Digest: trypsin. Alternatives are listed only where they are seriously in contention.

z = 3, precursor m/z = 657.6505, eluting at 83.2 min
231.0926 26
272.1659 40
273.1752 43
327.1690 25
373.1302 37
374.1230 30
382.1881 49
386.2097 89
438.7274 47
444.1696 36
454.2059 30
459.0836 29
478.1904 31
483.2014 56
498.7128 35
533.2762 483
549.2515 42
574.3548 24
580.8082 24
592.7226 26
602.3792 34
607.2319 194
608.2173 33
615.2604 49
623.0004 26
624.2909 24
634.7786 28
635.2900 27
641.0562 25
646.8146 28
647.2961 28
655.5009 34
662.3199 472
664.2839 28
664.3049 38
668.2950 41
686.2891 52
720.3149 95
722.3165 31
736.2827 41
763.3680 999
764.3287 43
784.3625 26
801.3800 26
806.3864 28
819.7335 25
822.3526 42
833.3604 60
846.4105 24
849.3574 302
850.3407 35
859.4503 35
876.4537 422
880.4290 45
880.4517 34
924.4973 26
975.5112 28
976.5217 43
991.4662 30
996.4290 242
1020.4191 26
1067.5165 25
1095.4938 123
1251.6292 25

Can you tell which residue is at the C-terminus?
That is arginine (R).

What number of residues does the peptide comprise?
16 residues long.

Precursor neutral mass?
Subtract 1.00728 from the m/z and multiply the result by 3: 1969.930 Da.

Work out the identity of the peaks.
763.37 → y_6
533.28 → y_4
662.32 → y_5
876.45 → y_7
849.36 → b_7
996.43 → b_8
607.23 → b_5
1095.49 → b_9
720.31 → b_6
386.21 → y_3
382.19 → y_6(2+)
438.73 → y_7(2+)
373.13 → int(DQE)
444.17 → int(ADQE)
478.19 → b_4
975.51 → y_8
1251.63 → y_10

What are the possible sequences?
YADQEIEFVITEFNPR
Probability: 0.99

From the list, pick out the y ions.
y3, y4, y5, y6, y7, y8 and y10.

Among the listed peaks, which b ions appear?
b4, b5, b6, b7, b8 and b9.

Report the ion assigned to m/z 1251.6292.
Ion: y_10. m/z: 1251.6292. Corresponds to the last 10 residues (EFVITEFNPR), charge 1+.